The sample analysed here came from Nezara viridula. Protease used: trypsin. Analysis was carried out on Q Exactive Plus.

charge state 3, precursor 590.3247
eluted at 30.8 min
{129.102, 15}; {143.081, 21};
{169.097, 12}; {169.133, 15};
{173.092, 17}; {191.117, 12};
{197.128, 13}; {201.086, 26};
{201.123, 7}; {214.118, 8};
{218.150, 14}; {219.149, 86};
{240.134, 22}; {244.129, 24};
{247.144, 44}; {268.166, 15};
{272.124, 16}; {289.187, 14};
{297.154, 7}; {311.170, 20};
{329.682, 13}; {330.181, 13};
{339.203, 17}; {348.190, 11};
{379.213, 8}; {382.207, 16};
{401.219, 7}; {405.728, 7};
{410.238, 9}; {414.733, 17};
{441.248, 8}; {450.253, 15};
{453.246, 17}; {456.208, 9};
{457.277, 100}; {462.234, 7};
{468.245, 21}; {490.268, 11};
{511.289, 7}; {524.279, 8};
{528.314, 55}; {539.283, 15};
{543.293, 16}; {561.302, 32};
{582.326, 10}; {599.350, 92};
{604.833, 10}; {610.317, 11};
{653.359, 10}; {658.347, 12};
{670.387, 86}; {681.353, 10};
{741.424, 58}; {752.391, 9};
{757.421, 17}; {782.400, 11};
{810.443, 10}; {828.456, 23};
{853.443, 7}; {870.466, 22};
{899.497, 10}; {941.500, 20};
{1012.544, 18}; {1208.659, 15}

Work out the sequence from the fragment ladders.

The neutral mass is 1767.952 Da for the 3+ precursor at m/z 590.3247.

With water plus a proton (19.018) as the starting point, the y ladder from the C-terminus reads:
y2 218.150: +199.132 = possibly A + K
y3 289.187: +71.037 = A
y5 457.277: +168.090 = possibly A + P
y6 528.314: +71.037 = A
y7 599.350: +71.036 = A
y8 670.387: +71.037 = A
y9 741.424: +71.037 = A
y10 870.466: +129.042 = E
y11 941.500: +71.034 = A
y12 1012.544: +71.044 = A
y14 1208.659: +196.115 = possibly P + V
Intact peptide (MH+) less the final y ion: 560.30 = unidentified residues

b series, N-terminal end first, starting from the mass of a proton (1.007):
b2 247.144: +246.137 = possibly F + V
b3 348.190: +101.046 = T
b5 490.268: +142.078 = a gap consistent with A + A
b6 561.302: +71.034 = A
b7 658.347: +97.045 = P
b8 757.421: +99.074 = V
b9 828.456: +71.035 = A
b10 899.497: +71.041 = A

Result: <gap 246.137>T<gap 142.078>APVAAEAAAA<gap 168.090>A<gap 199.132>, incomplete where a mass is shown.

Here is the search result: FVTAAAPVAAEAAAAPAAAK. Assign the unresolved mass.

The gap of 246.137 is FV, calculated 246.137.
The gap of 142.078 is AA, calculated 142.074.
The gap of 168.090 is PA, calculated 168.090.
The gap of 199.132 is AK, calculated 199.132.
Total: 1767.952 Da calculated, 1767.952 Da from the precursor.

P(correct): 0.99
Ions assigned: y2 218.150, y3 289.187, y5 457.277, y6 528.314, y7 599.350, y8 670.387, y9 741.424, y10 870.466, y11 941.500, y12 1012.544, y14 1208.659, y14(2+) 604.833, b2 247.144, b3 348.190, b5 490.268, b6 561.302, b7 658.347, b8 757.421, b9 828.456, b10 899.497, y1-H2O 129.102, y2-NH3 201.123, y6-NH3 511.289, y7-NH3 582.326, y8-NH3 653.359, y10-NH3 853.443, b3-H2O 330.181, b4-H2O 401.219, b6-H2O 543.293, b9-H2O 810.443, a2 219.149, internal AA 143.081, internal AP 169.097, internal PV-CO 169.133, internal TA 173.092, internal PV 197.128, internal AE 201.086, internal AAA 214.118, internal AAP 240.134, internal TAA 244.129, internal APV 268.166, internal AAE 272.124, internal AAAP 311.170, internal AAPV 339.203, internal PVAAE 468.245, internal PVAAEA 539.283